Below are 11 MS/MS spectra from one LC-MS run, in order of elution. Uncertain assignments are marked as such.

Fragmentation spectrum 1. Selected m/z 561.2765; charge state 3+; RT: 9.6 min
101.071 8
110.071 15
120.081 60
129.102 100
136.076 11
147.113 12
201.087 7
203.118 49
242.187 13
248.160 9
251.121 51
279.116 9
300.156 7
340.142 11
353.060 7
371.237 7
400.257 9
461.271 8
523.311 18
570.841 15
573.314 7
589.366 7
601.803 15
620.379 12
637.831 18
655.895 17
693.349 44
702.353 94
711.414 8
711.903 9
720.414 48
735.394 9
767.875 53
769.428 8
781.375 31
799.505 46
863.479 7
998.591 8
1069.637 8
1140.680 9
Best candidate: FMEEN[-17.0265]GKKEGVTTTK [likely]
Assignments:
imm(F): 120.081
y1-H2O: 129.102
y1: 147.113
y2: 248.160
a2: 251.121
b2: 279.116
y11^2+: 573.314
y12^2+: 637.831
y13-H2O^2+: 693.349
y13^2+: 702.353
y7: 735.394
y14^2+: 767.875
y8: 863.479

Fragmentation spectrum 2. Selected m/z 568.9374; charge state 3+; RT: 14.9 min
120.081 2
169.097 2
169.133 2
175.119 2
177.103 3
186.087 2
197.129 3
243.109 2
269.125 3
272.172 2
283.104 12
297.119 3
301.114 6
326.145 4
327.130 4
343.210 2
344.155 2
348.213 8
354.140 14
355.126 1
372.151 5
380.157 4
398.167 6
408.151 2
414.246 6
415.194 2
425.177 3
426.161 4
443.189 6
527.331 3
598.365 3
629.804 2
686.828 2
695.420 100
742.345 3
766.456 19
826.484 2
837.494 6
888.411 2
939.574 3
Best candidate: GFQNGGC[+71.0371]GYGDFKKR [long shot]
Assignments:
imm(F): 120.081
y1: 175.119
a2: 177.103
y11^2+: 629.804
y12^2+: 686.828
y13-NH3^2+: 742.345

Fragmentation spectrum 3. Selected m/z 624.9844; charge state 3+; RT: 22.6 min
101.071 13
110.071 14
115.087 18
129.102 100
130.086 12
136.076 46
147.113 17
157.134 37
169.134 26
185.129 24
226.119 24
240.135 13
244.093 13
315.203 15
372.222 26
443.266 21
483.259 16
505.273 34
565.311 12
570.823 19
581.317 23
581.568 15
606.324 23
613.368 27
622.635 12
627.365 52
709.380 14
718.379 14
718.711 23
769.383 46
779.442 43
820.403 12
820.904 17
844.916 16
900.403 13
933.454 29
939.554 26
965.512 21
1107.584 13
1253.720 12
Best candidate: ALANEIKEAAN[+0.9840]NQGSSVR [long shot] / ALANEIKEAANN[+0.9840]QGSSVR [long shot] / ALANEIKEAANNQ[+0.9840]GSSVR [long shot]
Assignments for the first candidate:
imm(Q): 101.071
a2: 157.134
b2: 185.129
y5: 505.273
y16^2+: 844.916
y9: 933.454

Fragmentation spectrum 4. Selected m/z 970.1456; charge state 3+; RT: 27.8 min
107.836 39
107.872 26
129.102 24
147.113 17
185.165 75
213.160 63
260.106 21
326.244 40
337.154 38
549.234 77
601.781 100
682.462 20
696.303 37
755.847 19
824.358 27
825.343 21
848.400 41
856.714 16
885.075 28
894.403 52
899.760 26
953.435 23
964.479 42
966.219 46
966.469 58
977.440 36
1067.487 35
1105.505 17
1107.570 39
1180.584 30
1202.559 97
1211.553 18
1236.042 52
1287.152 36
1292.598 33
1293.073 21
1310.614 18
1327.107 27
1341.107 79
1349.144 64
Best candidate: VILISRSPSSC[+71.0371]GGAAEEINKEFPDSCK [long shot]
Assignments:
y1-H2O: 129.102
y1: 147.113
a2: 185.165
b2: 213.160
b3: 326.244
y3: 337.154
y5: 549.234
b6: 682.462
y6: 696.303
y7: 825.343
y8: 953.435
y9: 1067.487

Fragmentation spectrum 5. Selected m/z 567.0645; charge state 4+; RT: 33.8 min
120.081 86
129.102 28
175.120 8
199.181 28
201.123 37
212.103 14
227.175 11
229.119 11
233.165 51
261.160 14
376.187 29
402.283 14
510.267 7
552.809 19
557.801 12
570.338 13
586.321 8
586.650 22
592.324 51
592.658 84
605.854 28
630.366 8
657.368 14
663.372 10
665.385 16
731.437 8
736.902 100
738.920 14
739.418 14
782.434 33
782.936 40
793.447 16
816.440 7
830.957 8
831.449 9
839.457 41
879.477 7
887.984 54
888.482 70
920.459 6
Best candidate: FLDLPNSFSLRNGATLDKVR at M+2 [near certain]
Assignments:
imm(F): 120.081
y1: 175.120
int(SL): 201.123
int(PN): 212.103
int(LD): 229.119
a2: 233.165
b2: 261.160
b3: 376.187
y3: 402.283
b5: 586.321
y16^3+: 592.324
y16^3+ isotope: 592.658
y12^2+: 665.385
y6: 731.437
y13^2+: 738.920
y13^2+ isotope: 739.418
y14^2+: 782.434
y14^2+ isotope: 782.936
y15^2+: 839.457
y16-NH3^2+: 879.477
y16^2+: 887.984
y16^2+ isotope: 888.482

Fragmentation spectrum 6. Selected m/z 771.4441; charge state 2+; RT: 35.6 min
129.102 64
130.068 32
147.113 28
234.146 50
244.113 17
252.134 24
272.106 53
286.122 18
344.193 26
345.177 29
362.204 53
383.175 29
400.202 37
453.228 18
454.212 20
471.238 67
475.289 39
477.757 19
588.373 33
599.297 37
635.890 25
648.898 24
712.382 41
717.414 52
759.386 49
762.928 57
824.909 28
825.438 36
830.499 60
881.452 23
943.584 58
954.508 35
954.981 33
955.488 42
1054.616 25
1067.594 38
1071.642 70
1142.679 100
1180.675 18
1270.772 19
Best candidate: [+26.0157]-MNKAQLIELIQSK [very likely]
Assignments:
y1-H2O: 129.102
a1: 130.068
y1: 147.113
y2: 234.146
a2: 244.113
b2: 272.106
y3-H2O: 344.193
y3-NH3: 345.177
y3: 362.204
b3-NH3: 383.175
b3: 400.202
b4-H2O: 453.228
b4-NH3: 454.212
b4: 471.238
y4: 475.289
b8^2+: 477.757
y5: 588.373
b5: 599.297
y11^2+: 635.890
b6: 712.382
y6: 717.414
p-NH3^2+: 762.928
y7: 830.499
y8: 943.584
b8: 954.508
y9-NH3: 1054.616
b9: 1067.594
y9: 1071.642
y10: 1142.679
b10: 1180.675
y11: 1270.772

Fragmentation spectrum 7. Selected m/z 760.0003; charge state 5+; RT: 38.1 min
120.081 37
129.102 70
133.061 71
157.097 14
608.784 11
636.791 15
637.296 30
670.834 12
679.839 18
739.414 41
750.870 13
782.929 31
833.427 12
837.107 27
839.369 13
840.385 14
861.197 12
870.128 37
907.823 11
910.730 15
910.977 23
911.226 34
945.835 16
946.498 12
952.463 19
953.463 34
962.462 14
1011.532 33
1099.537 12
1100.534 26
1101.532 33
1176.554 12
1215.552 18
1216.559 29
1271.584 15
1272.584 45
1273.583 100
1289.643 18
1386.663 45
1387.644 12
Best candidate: GVSLFDGLHIPESHATLPSC[+71.0371]VSPATIRIMESKGFK [long shot]
Assignments:
imm(F): 120.081
a2: 129.102
b2: 157.097
y13^2+: 739.414
y14^2+: 782.929
y16-NH3^2+: 910.977
y18^2+: 1011.532

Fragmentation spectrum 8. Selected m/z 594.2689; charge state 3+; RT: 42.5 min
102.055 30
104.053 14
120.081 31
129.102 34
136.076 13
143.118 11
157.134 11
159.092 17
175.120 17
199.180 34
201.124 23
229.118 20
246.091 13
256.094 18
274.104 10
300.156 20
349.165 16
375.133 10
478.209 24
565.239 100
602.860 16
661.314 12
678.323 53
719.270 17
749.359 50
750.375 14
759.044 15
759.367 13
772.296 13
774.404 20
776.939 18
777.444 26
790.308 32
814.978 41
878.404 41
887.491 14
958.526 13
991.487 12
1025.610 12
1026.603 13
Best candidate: DSAAC[+71.0371]EAALEALSECAR [likely]
Assignments:
imm(E): 102.055
y1: 175.120
int(LS): 201.124
int(AC[+71.0371]): 246.091
b3-H2O: 256.094
b3: 274.104
y3: 349.165
int(AC[+71.0371]E): 375.133
y4: 478.209
y5: 565.239
y6: 678.323
b7: 719.270
y7: 749.359
b8-H2O: 772.296
b8: 790.308
y8: 878.404
y9: 991.487

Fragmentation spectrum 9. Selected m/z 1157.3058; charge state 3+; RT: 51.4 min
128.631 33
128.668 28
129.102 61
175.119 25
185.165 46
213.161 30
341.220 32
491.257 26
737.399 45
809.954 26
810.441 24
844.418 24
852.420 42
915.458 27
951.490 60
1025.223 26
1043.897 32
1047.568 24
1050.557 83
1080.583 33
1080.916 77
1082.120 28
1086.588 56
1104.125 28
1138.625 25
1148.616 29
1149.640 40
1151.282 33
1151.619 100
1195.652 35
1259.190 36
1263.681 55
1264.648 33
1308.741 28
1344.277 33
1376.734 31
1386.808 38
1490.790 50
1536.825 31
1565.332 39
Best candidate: LVQGPC[+71.0371]DAVKLLGNGTLTKNLNVVVDFVSASAR [likely]
Assignments:
y1: 175.119
a2: 185.165
b2: 213.161
b3: 341.220
y5: 491.257
y7: 737.399
y15^2+: 809.954
b16-H2O^2+: 810.441
y8: 852.420
y9: 951.490
y30^3+: 1043.897
b20^2+: 1047.568
y10: 1050.557
y31^3+: 1086.588
b21^2+: 1104.125
y11: 1149.640
p-H2O^3+: 1151.282
p-NH3^3+: 1151.619
b11: 1195.652
y12: 1263.681
b12: 1308.741
y13: 1376.734
y14: 1490.790
b15: 1536.825
y30^2+: 1565.332

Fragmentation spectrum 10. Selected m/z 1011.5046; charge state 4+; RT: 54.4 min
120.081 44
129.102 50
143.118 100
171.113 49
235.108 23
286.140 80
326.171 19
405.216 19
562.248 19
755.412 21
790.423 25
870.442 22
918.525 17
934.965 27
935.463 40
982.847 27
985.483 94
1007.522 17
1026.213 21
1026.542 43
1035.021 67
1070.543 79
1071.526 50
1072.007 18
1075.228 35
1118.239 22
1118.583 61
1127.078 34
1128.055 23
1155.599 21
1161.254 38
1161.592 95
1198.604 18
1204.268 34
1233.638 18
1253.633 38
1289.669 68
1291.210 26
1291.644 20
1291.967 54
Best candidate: GLDFEEEFLQEKPDILAVTEDDLYSDIKKELC[+71.0371]AR [likely]
Assignments:
imm(F): 120.081
a2: 143.118
b2: 171.113
b3: 286.140
int(PDI): 326.171
b5: 562.248
y12^2+: 755.412
y6: 790.423
y14^2+: 870.442
y7: 918.525
y15^2+: 934.965
y15^2+ isotope: 935.463
y16^2+: 985.483
y26^3+: 1026.213
y26^3+ isotope: 1026.542
y17^2+: 1035.021
y18^2+: 1070.543
y27^3+: 1075.228
y28^3+: 1118.239
y19-NH3^2+: 1118.583
y19^2+: 1127.078
y29^3+: 1161.254
y29^3+ isotope: 1161.592
y30^3+: 1204.268
y22^2+: 1289.669
y32^3+: 1291.644

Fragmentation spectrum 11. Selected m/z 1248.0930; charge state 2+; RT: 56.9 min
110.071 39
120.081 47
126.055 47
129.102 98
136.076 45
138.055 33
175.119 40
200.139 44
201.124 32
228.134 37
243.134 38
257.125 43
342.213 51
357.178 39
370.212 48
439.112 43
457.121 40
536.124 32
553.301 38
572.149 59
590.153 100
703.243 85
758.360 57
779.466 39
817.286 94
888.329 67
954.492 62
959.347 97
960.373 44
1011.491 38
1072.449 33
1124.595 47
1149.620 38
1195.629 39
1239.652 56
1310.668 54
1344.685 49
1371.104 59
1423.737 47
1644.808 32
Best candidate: LGLEEESPVGLADLIAANIE[-18.0106]DDDD [long shot] / LGLEEESPVGLADLIAANIED[-18.0106]DDD [long shot] / LGLEEESPVGLADLIAANIEDD[-18.0106]DD [long shot] / LGLEEESPVGLADLIAANIEDDD[-18.0106]D [long shot]
Assignments for the first candidate:
int(NI-CO): 200.139
int(NI): 228.134
int(LE): 243.134
int(AAN): 257.125
int(GLAD): 357.178
int(IAAN): 370.212
int(E[-18.0106]DDD): 457.121
int(PVGLAD): 553.301
y5-H2O: 572.149
y5: 590.153
y6: 703.243
b7: 758.360
y7: 817.286
y8: 888.329
b9: 954.492
y9: 959.347
b10: 1011.491
y10: 1072.449
b11: 1124.595
b12: 1195.629
b13: 1310.668
b14: 1423.737

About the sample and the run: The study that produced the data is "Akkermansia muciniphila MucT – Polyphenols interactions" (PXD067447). This one is from Akkermansia muciniphila ATCC BAA-835. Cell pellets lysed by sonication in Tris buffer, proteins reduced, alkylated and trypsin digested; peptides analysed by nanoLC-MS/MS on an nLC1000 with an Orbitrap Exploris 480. Recorded for this sample: strain: MucT (ATCC BAA-835); material: cells; medium: basal medium; treatment: vehicle control; time: 21 h. Protease: trypsin. The instrument was Orbitrap Exploris 480, and the fragmentation method was HCD.